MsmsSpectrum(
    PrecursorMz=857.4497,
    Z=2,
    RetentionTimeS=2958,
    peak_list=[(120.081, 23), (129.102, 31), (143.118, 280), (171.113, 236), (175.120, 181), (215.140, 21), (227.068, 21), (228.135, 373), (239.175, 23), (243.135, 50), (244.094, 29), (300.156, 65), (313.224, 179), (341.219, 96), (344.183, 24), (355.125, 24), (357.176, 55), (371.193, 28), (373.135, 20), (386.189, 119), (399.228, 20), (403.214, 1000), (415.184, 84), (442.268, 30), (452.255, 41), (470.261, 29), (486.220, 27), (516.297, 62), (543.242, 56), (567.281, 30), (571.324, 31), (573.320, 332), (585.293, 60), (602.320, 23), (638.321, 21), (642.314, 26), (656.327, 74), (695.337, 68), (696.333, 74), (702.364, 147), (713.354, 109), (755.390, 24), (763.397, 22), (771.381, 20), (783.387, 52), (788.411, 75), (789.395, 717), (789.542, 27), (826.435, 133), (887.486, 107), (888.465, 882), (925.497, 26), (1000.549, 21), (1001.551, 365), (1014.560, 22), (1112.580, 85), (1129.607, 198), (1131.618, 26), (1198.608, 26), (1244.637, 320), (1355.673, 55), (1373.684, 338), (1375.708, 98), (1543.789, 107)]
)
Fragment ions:
y1 +R	175.120
y3 +PM	403.214
y4 +I	516.297
y5 +G	573.320
y6 +Q(deam)	702.364
y7 +S	789.395
y8 +V	888.465
y9 +I	1001.551
y10 +Q	1129.607
y11 +D	1244.637
y12 +E	1373.684
y14 +GL	1543.789
b2 +AV	171.113
b3 +G	228.135
b4 +L	341.219
b5 +E	470.261
b6 +D	585.293
b7 +Q	713.354
b8 +I	826.435
b9 +V	925.497
b12 +SQ(deam)G	1198.608
y3-NH3	386.189
y7-H2O	771.381
y10-NH3	1112.580
y12-H2O	1355.673
y14-H2O^2	763.397
b5-H2O	452.255
b6-H2O	567.281
b7-H2O	695.337
a2	143.118
a4	313.224
a5	442.268
internal LE-CO	215.140
internal LE	243.135
internal DQ	244.094
internal GLE	300.156
internal EDQ-H2O	355.125
internal DQI	357.176
internal EDQ	373.135
internal VGLE	399.228
internal GLED	415.184
internal LEDQ	486.220
Best hit: AVGLEDQIVSQ(deam)GIPMR (near certain)
Modifications: deamidation on Q11
Monoisotopic mass: 1712.8767 Da
Precursor mass error: +4.7 ppm
Intensity explained: 89%
Measured neutral mass: 1712.885 Da
Order taken from the database: A1-V2, P14-M15

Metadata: Organism(s): Homo sapiens. The proteins were cleaved with trypsin. Ions fragmented via HCD.